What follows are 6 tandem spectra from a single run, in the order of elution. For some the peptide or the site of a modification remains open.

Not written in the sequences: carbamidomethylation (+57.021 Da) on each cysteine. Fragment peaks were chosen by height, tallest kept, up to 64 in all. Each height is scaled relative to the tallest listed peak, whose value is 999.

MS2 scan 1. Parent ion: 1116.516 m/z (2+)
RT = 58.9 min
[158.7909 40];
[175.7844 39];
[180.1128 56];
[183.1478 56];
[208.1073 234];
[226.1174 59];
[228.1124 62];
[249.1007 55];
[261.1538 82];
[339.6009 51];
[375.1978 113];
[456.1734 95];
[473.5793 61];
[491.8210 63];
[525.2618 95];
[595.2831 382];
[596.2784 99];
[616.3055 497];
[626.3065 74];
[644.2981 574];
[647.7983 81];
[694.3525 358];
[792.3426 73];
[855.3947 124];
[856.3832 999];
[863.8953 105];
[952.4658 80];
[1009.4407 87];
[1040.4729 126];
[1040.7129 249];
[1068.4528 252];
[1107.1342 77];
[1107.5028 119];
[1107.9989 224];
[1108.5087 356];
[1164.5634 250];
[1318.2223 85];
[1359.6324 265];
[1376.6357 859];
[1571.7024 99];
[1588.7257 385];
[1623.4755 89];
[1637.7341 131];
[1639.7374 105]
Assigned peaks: 261.1538 y2; 375.1978 y3; 456.1734 int. PN[Deamidated]NE; 595.2831 y5; 616.3055 a5; 644.2981 b5; 694.3525 y6; 856.3832 b7; 1040.4729 a9; 1068.4528 b9; 1107.5028 precursor-H2O++; 1107.9989 precursor-NH3++; 1108.5087 precursor-NH3++ isotope; 1164.5634 y10; 1359.6324 y12-NH3; 1376.6357 y12; 1571.7024 y14-NH3; 1588.7257 y14; 1637.7341 b14
Ranking:
#1 YLTEHPDPN[Deamidated]NENIVGYNNK: 0.90
Calculated monoisotopic mass: 2231.0131 Da
Measured neutral mass: 2231.017 Da

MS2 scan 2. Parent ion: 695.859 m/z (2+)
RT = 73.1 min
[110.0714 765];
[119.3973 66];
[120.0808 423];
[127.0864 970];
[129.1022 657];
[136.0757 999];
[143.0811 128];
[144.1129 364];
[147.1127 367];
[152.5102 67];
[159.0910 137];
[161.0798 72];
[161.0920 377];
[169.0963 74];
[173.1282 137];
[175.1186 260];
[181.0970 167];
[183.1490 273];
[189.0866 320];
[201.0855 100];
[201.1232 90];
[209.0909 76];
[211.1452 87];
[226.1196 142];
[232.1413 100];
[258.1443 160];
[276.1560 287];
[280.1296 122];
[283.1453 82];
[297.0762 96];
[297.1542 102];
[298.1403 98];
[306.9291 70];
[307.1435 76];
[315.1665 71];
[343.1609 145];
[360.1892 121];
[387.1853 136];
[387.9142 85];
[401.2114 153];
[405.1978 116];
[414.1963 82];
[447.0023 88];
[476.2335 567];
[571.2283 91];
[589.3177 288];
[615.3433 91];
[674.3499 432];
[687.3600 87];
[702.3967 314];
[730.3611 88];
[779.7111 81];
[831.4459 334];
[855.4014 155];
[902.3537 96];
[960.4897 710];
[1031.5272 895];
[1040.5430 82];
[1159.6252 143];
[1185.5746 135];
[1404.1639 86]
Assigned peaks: 129.1022 y1-H2O; 147.1127 y1; 258.1443 y2-H2O; 276.1560 y2; 343.1609 b3-NH3; 360.1892 b3; 387.1853 y3-H2O; 405.1978 y3; 414.1963 b4-NH3; 476.2335 y4; 589.3177 y5; 702.3967 y6; 831.4459 y7; 960.4897 y8; 1031.5272 y9; 1159.6252 y10
Ranking:
#1 [Carbamyl]-TSKAEELLAEEK: 0.99
Calculated monoisotopic mass: 1389.6987 Da
Measured neutral mass: 1389.703 Da

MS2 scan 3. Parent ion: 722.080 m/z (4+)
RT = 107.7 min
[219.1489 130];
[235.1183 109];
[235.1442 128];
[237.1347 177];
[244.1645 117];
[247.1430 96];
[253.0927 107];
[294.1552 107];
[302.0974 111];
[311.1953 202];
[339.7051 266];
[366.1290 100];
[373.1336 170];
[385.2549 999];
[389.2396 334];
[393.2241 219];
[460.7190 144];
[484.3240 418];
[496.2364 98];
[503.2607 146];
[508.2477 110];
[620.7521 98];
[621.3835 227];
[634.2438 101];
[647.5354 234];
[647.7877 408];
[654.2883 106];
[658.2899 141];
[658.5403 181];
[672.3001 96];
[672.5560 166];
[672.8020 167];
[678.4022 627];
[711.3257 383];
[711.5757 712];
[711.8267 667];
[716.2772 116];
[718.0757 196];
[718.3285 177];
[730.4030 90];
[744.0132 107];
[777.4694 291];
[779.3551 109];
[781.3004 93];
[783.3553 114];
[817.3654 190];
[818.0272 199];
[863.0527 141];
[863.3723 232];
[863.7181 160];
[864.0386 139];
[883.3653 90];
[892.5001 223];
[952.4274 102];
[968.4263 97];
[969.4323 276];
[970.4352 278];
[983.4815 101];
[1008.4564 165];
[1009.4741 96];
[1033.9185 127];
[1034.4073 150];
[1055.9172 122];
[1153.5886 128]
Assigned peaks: 294.1552 int. VGH; 311.1953 y5++; 339.7051 y6++; 385.2549 y3; 389.2396 y7++; 393.2241 int. VGHV; 484.3240 y4; 621.3835 y5; 647.5354 y21++++; 647.7877 y21++++ isotope; 672.3001 y22++++; 672.5560 y22++++ isotope; 672.8020 y22++++ 2nd isotope; 678.4022 y6; 777.4694 y7; 817.3654 y20+++; 863.0527 y21+++; 892.5001 y8
Ranking:
#1 [Carbamyl]-GVVHDDMECSHYMKNFDVGHVPIR: 0.65
#2 GVVHDDMECSHYMK[Carbamyl]NFDVGHVPIR: 0.25
Measured neutral mass: 2884.291 Da

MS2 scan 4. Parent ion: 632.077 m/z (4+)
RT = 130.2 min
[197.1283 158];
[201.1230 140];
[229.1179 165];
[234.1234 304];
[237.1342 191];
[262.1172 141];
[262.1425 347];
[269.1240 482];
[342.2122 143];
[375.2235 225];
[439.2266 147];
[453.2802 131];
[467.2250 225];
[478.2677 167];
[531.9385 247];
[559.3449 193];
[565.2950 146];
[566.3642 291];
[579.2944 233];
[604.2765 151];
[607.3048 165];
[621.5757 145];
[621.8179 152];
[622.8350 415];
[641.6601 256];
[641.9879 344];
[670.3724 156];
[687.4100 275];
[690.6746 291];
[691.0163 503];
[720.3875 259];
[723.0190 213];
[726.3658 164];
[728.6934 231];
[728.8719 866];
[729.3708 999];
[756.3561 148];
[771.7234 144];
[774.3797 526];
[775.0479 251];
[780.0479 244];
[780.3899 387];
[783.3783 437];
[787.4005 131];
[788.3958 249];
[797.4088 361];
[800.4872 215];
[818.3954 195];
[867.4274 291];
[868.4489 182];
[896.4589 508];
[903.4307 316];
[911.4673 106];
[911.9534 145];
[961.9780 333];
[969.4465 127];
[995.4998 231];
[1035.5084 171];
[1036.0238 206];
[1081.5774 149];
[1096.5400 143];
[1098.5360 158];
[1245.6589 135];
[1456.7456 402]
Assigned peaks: 262.1425 y2; 342.2122 b3; 375.2235 y3; 439.2266 b4-NH3; 467.2250 int. TEVH; 531.9385 y14+++; 559.3449 y5; 622.8350 y11++; 641.6601 y17+++; 670.3724 y6-NH3; 687.4100 y6; 690.6746 y18+++; 728.6934 y19+++; 728.8719 y13++; 729.3708 y13++ isotope; 788.3958 y14-H2O++; 797.4088 y14++; 800.4872 y7; 911.4673 y16++; 961.9780 y17++; 1035.5084 y18++; 1456.7456 y13
Ranking:
#1 [Carbamyl]-AVKNFTEVHPDYGSHIQALLDK: 0.98
Calculated monoisotopic mass: 2524.2710 Da
Measured neutral mass: 2524.279 Da

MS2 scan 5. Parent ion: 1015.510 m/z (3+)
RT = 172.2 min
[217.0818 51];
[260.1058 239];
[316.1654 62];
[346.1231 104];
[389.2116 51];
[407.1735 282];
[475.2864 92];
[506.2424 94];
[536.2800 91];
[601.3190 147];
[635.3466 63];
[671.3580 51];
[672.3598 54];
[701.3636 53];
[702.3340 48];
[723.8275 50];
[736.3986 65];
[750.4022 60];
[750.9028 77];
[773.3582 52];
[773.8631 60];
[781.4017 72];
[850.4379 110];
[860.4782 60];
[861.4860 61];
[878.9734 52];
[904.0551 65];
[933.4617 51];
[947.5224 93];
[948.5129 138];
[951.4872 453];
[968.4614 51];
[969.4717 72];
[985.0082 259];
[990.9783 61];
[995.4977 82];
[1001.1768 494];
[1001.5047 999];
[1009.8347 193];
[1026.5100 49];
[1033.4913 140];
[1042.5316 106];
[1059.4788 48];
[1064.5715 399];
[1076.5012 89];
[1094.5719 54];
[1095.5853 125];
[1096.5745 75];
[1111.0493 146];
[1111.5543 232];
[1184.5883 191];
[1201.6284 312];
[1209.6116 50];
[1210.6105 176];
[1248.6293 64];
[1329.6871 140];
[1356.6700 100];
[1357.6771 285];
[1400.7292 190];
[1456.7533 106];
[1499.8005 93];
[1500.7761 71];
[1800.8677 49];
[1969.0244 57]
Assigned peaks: 260.1058 b2; 389.2116 y3; 407.1735 b3; 506.2424 b4; 536.2800 y4; 601.3190 y10++; 635.3466 y5; 723.8275 b12++; 736.3986 y6; 750.4022 y13++; 750.9028 y13++ isotope; 773.3582 b13++; 773.8631 b13++ isotope; 850.4379 y7; 878.9734 y16++; 951.4872 y8; 985.0082 y18++; 990.9783 b17++; 1009.8347 precursor-NH3+++; 1042.5316 y19++; 1059.4788 b8-NH3; 1064.5715 y9; 1076.5012 b8; 1111.0493 y20++; 1111.5543 y20++ isotope; 1184.5883 y21++; 1201.6284 y10; 1329.6871 y11; 1400.7292 y12; 1499.8005 y13; 1969.0244 y18
Ranking:
#1 VCFVK[Carbamyl]FHDPDSAVVAQHLTNTVFVDR: 0.65
#2 [Carbamyl]-VCFVKFHDPDSAVVAQHLTNTVFVDR: 0.35
Measured neutral mass: 3043.508 Da
Probable second peptide in the scan: LLSEEVFDFSSGQITQVK [z=2] - 475.2864 y4; 671.3580 b6; 860.4782 y8; 1209.6116 y11; 1356.6700 y12; 1800.8677 y16

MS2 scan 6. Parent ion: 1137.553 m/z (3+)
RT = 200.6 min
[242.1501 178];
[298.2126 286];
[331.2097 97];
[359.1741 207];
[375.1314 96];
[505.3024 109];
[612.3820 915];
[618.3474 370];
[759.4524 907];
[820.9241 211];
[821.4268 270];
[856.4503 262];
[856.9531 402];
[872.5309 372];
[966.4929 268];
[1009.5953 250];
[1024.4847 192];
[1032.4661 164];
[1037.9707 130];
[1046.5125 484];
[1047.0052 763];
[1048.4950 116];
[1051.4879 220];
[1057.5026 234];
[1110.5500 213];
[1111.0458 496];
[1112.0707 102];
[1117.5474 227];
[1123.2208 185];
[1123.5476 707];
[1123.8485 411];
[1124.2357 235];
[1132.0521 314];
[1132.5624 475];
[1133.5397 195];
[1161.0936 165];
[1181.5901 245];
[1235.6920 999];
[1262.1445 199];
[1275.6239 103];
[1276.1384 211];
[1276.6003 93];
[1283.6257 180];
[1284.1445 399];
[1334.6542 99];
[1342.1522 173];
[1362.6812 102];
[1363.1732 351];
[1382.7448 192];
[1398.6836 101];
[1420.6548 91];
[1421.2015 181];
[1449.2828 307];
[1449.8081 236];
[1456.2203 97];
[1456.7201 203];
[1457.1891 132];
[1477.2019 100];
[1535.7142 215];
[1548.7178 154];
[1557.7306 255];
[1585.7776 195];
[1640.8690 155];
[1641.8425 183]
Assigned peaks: 242.1501 b2; 331.2097 y3; 359.1741 int. VVC; 375.1314 int. VCD; 505.3024 y9++; 612.3820 y6; 618.3474 y11++; 759.4524 y7; 820.9241 y15++; 821.4268 y15++ isotope; 856.4503 y16++; 856.9531 y16++ isotope; 872.5309 y8; 966.4929 y18++; 1009.5953 y9; 1046.5125 y19++; 1047.0052 y19++ isotope; 1110.5500 y20++; 1111.0458 y20++ isotope; 1235.6920 y11; 1262.1445 y23++; 1382.7448 y12; 1535.7142 y28++; 1640.8690 y15
Ranking:
#1 [Carbamyl]-VVVCDNGTGFVKCGYAGSNFPEHIFPALVGR: 0.98
Calculated monoisotopic mass: 3409.6336 Da
Measured neutral mass: 3409.637 Da

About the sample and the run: The sample was prepared from Homo sapiens. Sample conditions: strain: LoVo. Proteolysis: trypsin. The fragmentation method was HCD.